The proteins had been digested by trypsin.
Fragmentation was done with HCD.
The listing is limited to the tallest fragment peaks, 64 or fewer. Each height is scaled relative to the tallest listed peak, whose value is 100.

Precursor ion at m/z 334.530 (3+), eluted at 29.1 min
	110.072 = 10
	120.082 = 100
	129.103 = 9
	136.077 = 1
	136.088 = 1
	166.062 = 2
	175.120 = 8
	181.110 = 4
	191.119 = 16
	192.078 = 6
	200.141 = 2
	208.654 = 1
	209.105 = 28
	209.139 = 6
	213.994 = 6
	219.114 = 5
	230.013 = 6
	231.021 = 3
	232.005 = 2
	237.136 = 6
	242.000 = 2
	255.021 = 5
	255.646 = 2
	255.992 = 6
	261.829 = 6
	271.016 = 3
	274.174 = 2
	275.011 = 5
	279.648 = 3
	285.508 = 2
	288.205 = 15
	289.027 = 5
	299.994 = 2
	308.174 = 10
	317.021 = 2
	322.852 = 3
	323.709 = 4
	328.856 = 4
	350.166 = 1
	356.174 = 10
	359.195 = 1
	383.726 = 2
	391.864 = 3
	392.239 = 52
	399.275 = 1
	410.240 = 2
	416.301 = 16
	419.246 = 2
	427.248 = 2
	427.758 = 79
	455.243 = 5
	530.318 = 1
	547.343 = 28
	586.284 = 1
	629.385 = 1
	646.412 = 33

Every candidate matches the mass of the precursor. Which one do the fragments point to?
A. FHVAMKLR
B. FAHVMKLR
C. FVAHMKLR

Option B. In terms of matched b and y ions, the counts are 9 for A, 14 for B and 9 for C.

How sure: firm
Ions assigned:
120.082 immonium F
427.758 y7^2
392.239 y6^2
646.412 y5
547.343 y4
209.105 int AH
416.301 y3
191.119 a2
288.205 y2
356.174 b3
110.072 immonium H
308.174 int AHV
175.120 y1
261.829 y6^3
209.139 int HV-CO
237.136 int HV
455.243 b4
219.114 b2
181.110 int AH-CO
328.856 p-NH3^3
323.709 y5^2
419.246 y7-NH3^2
274.174 y4^2
285.508 y7^3
383.726 y6-NH3^2
427.248 a4
200.141 y3-NH3^2
586.284 b5
629.385 y5-NH3
208.654 y3^2
530.318 y4-NH3
399.275 y3-NH3